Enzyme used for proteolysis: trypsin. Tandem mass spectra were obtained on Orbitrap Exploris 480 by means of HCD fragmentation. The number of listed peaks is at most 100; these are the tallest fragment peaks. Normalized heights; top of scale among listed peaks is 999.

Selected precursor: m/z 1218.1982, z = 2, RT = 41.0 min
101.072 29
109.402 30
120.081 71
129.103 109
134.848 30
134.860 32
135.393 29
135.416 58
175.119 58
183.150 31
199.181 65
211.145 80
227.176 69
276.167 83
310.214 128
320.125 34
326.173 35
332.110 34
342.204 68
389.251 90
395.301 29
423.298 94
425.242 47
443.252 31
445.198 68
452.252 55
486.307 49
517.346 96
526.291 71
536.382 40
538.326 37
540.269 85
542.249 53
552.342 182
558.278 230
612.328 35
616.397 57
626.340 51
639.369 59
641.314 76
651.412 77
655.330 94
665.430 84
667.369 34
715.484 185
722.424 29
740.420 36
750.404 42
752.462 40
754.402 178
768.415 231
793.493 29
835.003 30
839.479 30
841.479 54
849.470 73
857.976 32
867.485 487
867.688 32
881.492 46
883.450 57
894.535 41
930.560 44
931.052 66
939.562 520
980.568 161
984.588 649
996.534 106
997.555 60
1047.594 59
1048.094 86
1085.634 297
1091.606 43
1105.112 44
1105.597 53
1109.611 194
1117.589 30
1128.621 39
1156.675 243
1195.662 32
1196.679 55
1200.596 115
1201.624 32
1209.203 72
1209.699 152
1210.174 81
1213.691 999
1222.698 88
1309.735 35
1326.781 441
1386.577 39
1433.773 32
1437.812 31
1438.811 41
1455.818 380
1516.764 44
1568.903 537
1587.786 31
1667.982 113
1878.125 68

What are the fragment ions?
y1 175.119
y2 276.167
y3 389.251
y4 517.346
y6 715.484
y9 984.588
y10 1085.634
y11 1156.675
y12 1213.691
y13 1326.781
y14 1455.818
y15 1568.903
y16 1667.982
y18 1878.125
y18 2+ 939.562
y20 2+ 1047.594
y21 2+ 1105.112
b2 227.176
b3 342.204
b4 443.252
b5 558.278
b6 655.330
b7 768.415
b8 867.485
b9 980.568
b10 1109.611
b11 1222.698
y12-NH3 1196.679
y14-H2O 1437.812
y18-H2O 2+ 930.560
y18-NH3 2+ 931.052
b4-H2O 425.242
b5-H2O 540.269
b7-H2O 750.404
b8-H2O 849.470
b10-H2O 1091.606
a2 199.181
a7 740.420
internal-PL-CO 183.150
internal-PL 211.145
internal-PLV 310.214
internal-DPL 326.173
internal-DTD 332.110
internal-PLVL 423.298
internal-PLVLE 552.342
internal-PLVLEI 665.430
y20 2+ 13C 1048.094
y14-H2O 13C 1438.811

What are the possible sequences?
LLDTDPLVLEIGATPGDVVKITR
Confidence: 0.99

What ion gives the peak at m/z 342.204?
Ion b3 is the peak at m/z 342.204: the first 3 residues (LLD), charge 1+.